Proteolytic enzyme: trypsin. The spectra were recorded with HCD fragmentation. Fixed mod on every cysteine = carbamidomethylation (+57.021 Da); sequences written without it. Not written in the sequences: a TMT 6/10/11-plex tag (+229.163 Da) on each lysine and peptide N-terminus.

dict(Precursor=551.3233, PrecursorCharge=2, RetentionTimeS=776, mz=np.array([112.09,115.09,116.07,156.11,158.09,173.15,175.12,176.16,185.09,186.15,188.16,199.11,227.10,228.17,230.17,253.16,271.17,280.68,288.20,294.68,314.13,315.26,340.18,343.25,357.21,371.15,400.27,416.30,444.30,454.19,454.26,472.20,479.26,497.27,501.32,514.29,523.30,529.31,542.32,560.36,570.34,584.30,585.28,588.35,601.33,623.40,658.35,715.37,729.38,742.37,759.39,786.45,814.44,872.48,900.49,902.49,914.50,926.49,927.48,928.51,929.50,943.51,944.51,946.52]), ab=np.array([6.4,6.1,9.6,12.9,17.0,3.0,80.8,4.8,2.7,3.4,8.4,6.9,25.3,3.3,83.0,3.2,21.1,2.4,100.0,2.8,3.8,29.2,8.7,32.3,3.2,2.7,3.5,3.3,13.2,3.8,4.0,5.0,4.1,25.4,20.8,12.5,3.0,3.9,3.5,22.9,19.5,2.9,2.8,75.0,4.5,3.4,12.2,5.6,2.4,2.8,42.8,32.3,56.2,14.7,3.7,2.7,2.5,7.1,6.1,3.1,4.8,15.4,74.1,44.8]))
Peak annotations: y2+ = 288.20 | tag ion = 230.17 | y1+ = 175.12 | b4+ = 588.35 | b6+ = 814.44 | y7+ = 759.39 | a6+ = 786.45 | b1+ = 343.25 | a1+ = 315.26 | y4-NH3+ = 497.27 | internal PE = 227.10 | a4+ = 560.36 | y2-NH3+ = 271.17 | b3+ = 501.32 | b4-H2O+ = 570.34 | y1-NH3+ = 158.09 | b2+ = 444.30 | y4+ = 514.29 | y6+ = 658.35 | internal PEI = 340.18 | internal PE-CO = 199.11 | imm. R-NH3 = 112.09 | y5+ = 601.33 | internal SPE = 314.13 | prec-H2O++ = 542.32 | a2+ = 416.30 | y5-NH3+ = 584.30 | y7-NH3+ = 742.37 | internal GSPE = 371.15 | internal SP = 185.09
Rank 1: ITGSPEIR - 98%
Mods: only the fixed ones
Chemical formula: C45[13C]4H85N12[15N]O15
Bonds covered: 6 of 7
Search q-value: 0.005
Stretches of unproven order: P5-E6